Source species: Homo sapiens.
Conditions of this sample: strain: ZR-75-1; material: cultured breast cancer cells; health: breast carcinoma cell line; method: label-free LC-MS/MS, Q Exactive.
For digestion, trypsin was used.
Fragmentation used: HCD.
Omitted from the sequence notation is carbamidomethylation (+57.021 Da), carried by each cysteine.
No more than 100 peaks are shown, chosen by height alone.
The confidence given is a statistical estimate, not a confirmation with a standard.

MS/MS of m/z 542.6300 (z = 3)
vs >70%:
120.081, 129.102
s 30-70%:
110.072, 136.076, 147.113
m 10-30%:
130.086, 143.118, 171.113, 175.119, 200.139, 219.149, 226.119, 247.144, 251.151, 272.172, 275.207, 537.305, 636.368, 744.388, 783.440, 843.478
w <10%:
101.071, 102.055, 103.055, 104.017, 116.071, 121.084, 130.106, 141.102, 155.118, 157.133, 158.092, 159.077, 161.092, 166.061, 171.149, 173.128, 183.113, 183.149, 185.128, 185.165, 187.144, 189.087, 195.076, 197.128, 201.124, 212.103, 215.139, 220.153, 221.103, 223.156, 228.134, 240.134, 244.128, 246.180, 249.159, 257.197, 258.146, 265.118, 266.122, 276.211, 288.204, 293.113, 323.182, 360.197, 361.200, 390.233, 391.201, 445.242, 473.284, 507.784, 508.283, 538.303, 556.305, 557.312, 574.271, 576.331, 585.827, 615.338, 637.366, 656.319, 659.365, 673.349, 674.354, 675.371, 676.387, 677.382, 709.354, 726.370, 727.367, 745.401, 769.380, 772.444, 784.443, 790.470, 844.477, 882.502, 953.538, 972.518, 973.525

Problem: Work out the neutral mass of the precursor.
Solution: Evaluating 3 × (m/z − 1.00728) gives 1624.868 Da.

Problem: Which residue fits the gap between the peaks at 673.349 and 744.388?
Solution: The two peaks differ by 71.039; this matches alanine (A), residue mass 71.037.

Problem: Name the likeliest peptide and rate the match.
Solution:
- STKQEVAVFVFDKK | high

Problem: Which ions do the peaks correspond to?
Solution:
y1-H2O 129.102
F immonium 120.081
y1 147.113
y1-NH3 130.086
y2 275.207
y6 783.440
y4 537.305
y5 636.368
b7 744.388
E immonium 102.055
Q immonium 101.071
b6 673.349
y6 isotope 784.443
y1-H2O isotope 130.106
b9-H2O 972.518
y3 390.233
F immonium isotope 121.084
y7 882.502
y4 isotope 538.303
b6-NH3 656.319
y2-H2O 257.197
b7-NH3 727.367
b2 189.087
b6 isotope 674.354
y5 isotope 637.366
y8 953.538
b9-H2O isotope 973.525
b7-H2O 726.370
y2 isotope 276.211
a2 161.092
b4 445.242